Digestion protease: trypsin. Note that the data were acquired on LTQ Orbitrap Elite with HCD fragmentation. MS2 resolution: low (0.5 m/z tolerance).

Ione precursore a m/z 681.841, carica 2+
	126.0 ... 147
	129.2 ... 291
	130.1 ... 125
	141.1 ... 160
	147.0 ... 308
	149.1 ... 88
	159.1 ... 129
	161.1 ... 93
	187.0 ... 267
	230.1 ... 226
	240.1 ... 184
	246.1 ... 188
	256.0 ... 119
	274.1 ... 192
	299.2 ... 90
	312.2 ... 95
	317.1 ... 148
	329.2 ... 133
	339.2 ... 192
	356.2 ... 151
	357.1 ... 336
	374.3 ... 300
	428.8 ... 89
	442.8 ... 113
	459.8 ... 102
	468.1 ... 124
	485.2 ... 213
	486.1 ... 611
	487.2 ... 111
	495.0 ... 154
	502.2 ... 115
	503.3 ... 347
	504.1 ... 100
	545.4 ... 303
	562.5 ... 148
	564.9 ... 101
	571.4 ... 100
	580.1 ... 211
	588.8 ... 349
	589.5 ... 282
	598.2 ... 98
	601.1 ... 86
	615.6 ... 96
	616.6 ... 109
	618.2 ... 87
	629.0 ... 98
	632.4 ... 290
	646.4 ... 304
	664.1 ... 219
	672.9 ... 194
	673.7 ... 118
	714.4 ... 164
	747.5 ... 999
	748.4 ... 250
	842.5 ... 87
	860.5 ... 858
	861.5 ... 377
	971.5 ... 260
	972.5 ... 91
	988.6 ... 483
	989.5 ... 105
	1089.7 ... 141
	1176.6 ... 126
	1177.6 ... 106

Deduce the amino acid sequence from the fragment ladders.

The 2+ precursor ion, m/z 681.841, has neutral mass 1361.667 Da.

y series, read from the C-terminus, beginning at water plus a proton (19.018):
y1 147.0: +128.0 = K/Q
y3 374.3: +227.3 = a mass that would fit A + R, or K/Q + V, or L/I + N
y5 632.4: +258.1 = tentatively E + E
y6 747.5: +115.1 = D
y7 860.5: +113.0 = L/I
y8 988.6: +128.1 = K/Q
y9 1089.7: +101.1 = T
y10 1176.6: +86.9 = S
Step from the final y ion to the whole peptide (MH+): 186.1 = a mass that would fit W, or A + D, or E + G, or S + V

So far the sequence reads <gap 186.1>ST(K/Q)LD<gap 258.1><gap 227.3>(K/Q), with masses in place of the unread parts. L = Leu or Ile.

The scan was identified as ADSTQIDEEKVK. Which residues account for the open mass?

186.1 Da is AD, whose residues add up to 186.064.
258.1 Da is EE, whose residues add up to 258.085.
227.3 Da is KV, whose residues add up to 227.163.
The whole peptide comes to 1361.667 Da, against 1361.667 measured.

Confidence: confident
Ions assigned:
y1-H2O: 129.2
y1: 147.0
a2: 159.1
a3: 246.1
b3: 274.1
b4-H2O: 357.1
y3: 374.3
y8^2+: 495.0
b5 or y4: 503.3
y9^2+: 545.4
y10^2+: 588.8
y5: 632.4
y11^2+: 646.4
parent-H2O^2+: 672.9
b7-NH3: 714.4
y6: 747.5
y6 M+1: 748.4
y7-H2O or b8-H2O: 842.5
y7: 860.5
y7 M+1: 861.5
y8-NH3 or b9-H2O: 971.5
y8: 988.6
y9: 1089.7
y10: 1176.6
y10 M+1: 1177.6